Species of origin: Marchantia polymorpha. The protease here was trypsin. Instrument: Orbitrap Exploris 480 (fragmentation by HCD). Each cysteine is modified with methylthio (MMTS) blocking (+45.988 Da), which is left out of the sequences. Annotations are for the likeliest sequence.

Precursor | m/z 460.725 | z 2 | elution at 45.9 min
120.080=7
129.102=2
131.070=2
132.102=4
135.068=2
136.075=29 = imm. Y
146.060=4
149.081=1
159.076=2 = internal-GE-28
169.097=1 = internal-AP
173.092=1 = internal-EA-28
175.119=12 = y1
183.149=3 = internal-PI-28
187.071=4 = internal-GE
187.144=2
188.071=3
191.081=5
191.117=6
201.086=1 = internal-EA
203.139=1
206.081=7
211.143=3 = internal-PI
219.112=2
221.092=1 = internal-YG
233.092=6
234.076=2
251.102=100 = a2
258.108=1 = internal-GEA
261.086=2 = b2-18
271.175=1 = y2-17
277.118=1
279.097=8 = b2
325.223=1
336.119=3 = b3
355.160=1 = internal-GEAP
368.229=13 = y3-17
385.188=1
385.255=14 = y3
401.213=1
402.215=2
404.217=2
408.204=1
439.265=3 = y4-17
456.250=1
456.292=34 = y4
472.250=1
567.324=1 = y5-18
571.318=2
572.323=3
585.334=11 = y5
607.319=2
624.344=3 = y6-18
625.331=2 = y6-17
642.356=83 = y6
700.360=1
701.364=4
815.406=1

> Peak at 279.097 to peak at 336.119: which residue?
The residue matching the gap of 57.022 is glycine (G), residue mass 57.021.

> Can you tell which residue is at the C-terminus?
R = arginine.

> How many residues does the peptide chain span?
A total of 8 residues.

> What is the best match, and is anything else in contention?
{"DYGEAPIR": 0.99}

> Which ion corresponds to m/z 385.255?
Peak at m/z 385.255, assigned y3: the last 3 residues (PIR), charge 1+.

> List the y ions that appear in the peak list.
y1, y3, y4, y5 and y6.